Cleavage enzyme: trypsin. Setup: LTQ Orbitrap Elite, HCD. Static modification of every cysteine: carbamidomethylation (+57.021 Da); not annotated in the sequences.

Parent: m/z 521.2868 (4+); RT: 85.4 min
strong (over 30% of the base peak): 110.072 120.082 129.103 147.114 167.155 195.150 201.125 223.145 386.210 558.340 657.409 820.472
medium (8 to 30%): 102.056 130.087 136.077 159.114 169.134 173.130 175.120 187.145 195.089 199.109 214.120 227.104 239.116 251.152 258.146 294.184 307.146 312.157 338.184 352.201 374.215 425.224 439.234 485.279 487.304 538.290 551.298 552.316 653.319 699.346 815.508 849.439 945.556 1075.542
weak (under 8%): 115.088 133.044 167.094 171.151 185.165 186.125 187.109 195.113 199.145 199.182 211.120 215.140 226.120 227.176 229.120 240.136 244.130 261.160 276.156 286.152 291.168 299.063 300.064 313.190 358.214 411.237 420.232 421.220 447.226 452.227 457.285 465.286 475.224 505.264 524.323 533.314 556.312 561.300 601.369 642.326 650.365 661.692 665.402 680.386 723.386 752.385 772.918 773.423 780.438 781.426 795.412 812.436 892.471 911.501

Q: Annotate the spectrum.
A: 147.114: y1, 276.156: y2, 538.290: y4, 653.319: y5, 752.385: y6, 849.439: y7, 425.224: y7²⁺, 1075.542: y9, 561.300: y14³⁺, 661.692: y17³⁺, 187.109: b2, 772.918: b14²⁺, 129.103: y1-H2O, 130.087: y1-NH3, 258.146: y2-H2O, 159.114: a2, 102.056: imm(E), 110.072: imm(H), 136.077: imm(Y), 773.423: b14²⁺ 13C

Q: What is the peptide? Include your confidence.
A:
  VSLTHLIDKPEPVDYVEK | 99%
Probably co-isolated: THVNVVVIGHVDSGK, charge 3, m/z 520.96; its peaks: 239.116: b2, 291.168: y3, 338.184: b3, 452.227: b4, 505.264: y5, 551.298: b5, 642.326: y6, 650.365: b6, 699.346: y7, 812.436: y8, 911.501: y9